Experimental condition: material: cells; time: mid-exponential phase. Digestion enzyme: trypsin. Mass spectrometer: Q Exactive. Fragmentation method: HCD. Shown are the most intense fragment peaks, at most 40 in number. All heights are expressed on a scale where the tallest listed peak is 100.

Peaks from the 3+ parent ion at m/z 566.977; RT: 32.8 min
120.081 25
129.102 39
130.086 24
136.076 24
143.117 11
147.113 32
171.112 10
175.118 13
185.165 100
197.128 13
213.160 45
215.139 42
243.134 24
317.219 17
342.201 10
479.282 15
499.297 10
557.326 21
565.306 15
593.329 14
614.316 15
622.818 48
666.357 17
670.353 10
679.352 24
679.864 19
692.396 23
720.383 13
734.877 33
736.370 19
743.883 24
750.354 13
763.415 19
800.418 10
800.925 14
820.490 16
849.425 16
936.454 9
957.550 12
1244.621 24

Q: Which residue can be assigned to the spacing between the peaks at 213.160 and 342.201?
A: For a gap of 129.041, the match is glutamate (E), with residue mass 129.043.

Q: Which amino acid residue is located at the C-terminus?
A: Lysine (K)

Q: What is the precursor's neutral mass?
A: (m/z − 1.00728) × 3 = 1697.909 Da.

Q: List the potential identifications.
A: VLEIN(+0.98)GDHKVFEGLK (confident)

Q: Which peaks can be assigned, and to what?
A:
185.165 a2+
622.818 y11++
213.160 b2+
215.139 internal LE-CO
129.102 y1-H2O+
734.877 y13-H2O++
147.113 y1+
120.081 imm F
243.134 internal LE
743.883 y13++
130.086 y1-NH3+
679.352 y12++
1244.621 y11+
692.396 y6+
317.219 y3+
820.490 y7+
565.306 y10++
479.282 y8++
593.329 y5+
800.925 y14++ isotope
957.550 y8+
143.117 internal GL-CO
670.353 y12-H2O++
171.112 internal GL
800.418 y14++
342.201 b3+

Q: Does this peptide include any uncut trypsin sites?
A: The peptide has 1, after K9.

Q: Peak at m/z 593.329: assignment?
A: The m/z 593.329 peak is y5+, meaning the last 5 residues (FEGLK), charge 1+.

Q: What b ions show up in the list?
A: b2 and b3.